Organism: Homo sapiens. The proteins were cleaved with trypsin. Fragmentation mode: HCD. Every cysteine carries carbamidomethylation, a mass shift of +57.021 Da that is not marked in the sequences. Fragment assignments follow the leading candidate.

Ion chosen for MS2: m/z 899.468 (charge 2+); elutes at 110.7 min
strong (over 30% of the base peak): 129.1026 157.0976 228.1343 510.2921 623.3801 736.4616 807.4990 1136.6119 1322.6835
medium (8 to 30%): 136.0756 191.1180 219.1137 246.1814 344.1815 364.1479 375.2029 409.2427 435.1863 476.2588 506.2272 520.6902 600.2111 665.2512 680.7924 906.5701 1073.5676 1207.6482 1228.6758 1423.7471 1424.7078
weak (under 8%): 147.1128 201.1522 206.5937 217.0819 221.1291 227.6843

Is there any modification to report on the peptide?
Yes, it bears carbamylation on the N-terminus.

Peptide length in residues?
Residues: 16.

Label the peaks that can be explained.
147.1128 is y1 +K; 246.1814 is y2 +V; 409.2427 is y3 +Y; 510.2921 is y4 +T; 623.3801 is y5 +L; 736.4616 is y6 +I; 807.4990 is y7 +A; 906.5701 is y8 +V; 1136.6119 is y10 +DD; 1207.6482 is y11 +A; 1322.6835 is y12 +D; 1423.7471 is y13 +T; 157.0976 is b1 +(carb)-I; 228.1343 is b2 +A; 375.2029 is b3 +F; 129.1026 is a1; 191.1180 is int(AF-CO); 217.0819 is int(TD); 219.1137 is int(AF); 364.1479 is int(FTD); 435.1863 is int(AFTD); 136.0756 is imm Y

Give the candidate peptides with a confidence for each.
{"(carb)-IAFTDADDVAILTYVK": "high"}

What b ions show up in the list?
b1, b2 and b3.

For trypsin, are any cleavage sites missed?
Count: 0.

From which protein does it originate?
Telomeric repeat-binding factor 2-interacting protein 1 (TERF2IP, Q9NYB0), residues 134 to 149.